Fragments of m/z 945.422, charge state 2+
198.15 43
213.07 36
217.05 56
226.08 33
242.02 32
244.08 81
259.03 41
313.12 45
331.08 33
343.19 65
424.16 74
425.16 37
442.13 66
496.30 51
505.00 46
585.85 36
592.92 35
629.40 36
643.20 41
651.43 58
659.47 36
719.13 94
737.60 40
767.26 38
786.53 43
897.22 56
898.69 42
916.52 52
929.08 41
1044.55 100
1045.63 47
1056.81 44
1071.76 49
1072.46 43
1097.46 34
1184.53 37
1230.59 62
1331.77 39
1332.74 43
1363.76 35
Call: DQSEVTWFMDNIYNK (0.99)
Modifications: none
Calculated monoisotopic mass: 1888.8302 Da
Bonds covered: 8 of 14
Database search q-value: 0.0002
Precursor neutral mass: 1888.829 Da
Residues the ladder does not order: D1-Q2, E4-V5, M9-D10, N11-I12, Y13-K15
Peak identities: 424.16 = y3 | 651.43 = y5 | 897.22 = y7 | 1044.55 = y8 | 1230.59 = y9 | 1331.77 = y10 | 244.08 = b2 | 331.08 = b3 | 226.08 = b2-H2O | 313.12 = b3-H2O | 442.13 = b4-H2O | 643.20 = b6-NH3 | 1045.63 = y8 iso1

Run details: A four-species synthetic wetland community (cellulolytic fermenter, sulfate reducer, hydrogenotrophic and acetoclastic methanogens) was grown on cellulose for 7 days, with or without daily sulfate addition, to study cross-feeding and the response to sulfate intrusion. Conditions of this sample: organism: Ruminiclostridium cellulolyticum + Desulfovibrio vulgaris + Methanospirillum hungatei + Methanosaeta concilii; strain: H10 + Hildenborough + JF-1 + GP6; material: cells (quad-culture cell pellet); medium: modified VM medium with 10 g/L cellulose. Proteins were proteolysed with trypsin. Instrument and fragmentation method: LTQ Orbitrap Elite, HCD. The fragment scans are low resolution (about ±0.5 m/z).